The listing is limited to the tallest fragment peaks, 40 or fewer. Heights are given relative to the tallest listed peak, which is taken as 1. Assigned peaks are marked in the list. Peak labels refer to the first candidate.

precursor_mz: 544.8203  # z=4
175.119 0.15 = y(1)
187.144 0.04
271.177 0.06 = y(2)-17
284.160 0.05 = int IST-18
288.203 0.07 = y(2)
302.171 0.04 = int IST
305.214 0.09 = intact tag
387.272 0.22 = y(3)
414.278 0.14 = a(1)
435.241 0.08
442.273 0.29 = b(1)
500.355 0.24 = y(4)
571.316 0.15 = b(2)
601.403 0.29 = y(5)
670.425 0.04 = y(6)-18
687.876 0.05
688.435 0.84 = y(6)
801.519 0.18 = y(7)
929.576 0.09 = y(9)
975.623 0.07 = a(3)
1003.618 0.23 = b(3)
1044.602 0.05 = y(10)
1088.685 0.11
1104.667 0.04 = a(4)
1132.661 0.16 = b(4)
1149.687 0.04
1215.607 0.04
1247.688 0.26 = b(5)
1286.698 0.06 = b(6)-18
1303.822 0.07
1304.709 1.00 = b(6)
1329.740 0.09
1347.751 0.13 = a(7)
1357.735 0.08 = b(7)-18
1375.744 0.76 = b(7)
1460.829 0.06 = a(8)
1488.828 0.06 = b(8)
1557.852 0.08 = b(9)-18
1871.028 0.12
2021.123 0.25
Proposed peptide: [+304.2071]-HEK[+304.2071]EDGAISTIVLR [99%]
Calculated monoisotopic mass: 2175.2509 Da
Backbone bonds with an ion: 13 of 13
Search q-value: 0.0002
Observed mass: 2175.252 Da

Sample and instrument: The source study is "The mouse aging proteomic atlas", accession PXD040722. Organism: Mus musculus. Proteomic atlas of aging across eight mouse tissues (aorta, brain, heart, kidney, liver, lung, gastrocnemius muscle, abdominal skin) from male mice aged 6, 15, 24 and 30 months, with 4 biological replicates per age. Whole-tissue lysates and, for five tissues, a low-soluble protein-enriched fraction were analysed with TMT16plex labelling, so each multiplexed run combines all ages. Sample conditions: strain: C57BL/6J; genotype: wild type; mixed in run: ages 6, 15, 24 and 30 months. Proteins were proteolysed with trypsin. Data were collected on Orbitrap Fusion Lumos.